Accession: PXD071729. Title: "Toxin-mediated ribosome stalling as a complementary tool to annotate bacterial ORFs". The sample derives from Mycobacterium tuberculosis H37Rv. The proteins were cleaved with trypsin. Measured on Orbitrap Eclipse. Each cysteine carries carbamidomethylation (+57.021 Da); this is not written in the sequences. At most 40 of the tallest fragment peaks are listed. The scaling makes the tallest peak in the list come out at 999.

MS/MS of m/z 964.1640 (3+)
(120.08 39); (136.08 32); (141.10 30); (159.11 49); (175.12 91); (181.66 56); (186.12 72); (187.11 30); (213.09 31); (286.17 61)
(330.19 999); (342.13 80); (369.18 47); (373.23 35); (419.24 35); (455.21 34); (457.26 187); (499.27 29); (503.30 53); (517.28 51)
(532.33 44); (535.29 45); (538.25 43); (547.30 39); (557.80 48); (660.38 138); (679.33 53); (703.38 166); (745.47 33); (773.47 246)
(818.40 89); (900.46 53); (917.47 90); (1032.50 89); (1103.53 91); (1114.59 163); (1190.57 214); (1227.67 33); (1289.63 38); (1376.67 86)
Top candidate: AGLPAHLIPDEITSVSVSADVDAENTLR
Certainty: secure
Lower-ranked matches: nothing close
Calculated mass: 2889.4720 Da
Bonds covered: 15 of 27
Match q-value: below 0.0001
Protein: Nucleoside triphosphate pyrophosphohydrolase (mazG, P96379)
Residues: 233-260
Order not fixed by the main ion series: A1-H6, P9-E11, T13-V15, A23-E24, N25-L27
Labelled peaks: 175.12 y1; 503.30 y4; 703.38 y6; 818.40 y7; 917.47 y8; 1032.50 y9; 1103.53 y10; 1190.57 y11; 1289.63 y12; 1376.67 y13; 547.30 b6; 660.38 b7; 773.47 b8; 1114.59 b11; 557.80 b11²⁺; 1227.67 b12; 186.12 y3-H2O²⁺; 745.47 a8; 159.11 int(SV-CO); 187.11 int(SV); 213.09 int(PD); 342.13 int(PDE); 419.24 int(LPAH); 455.21 int(IPDE); 532.33 int(PAHLI)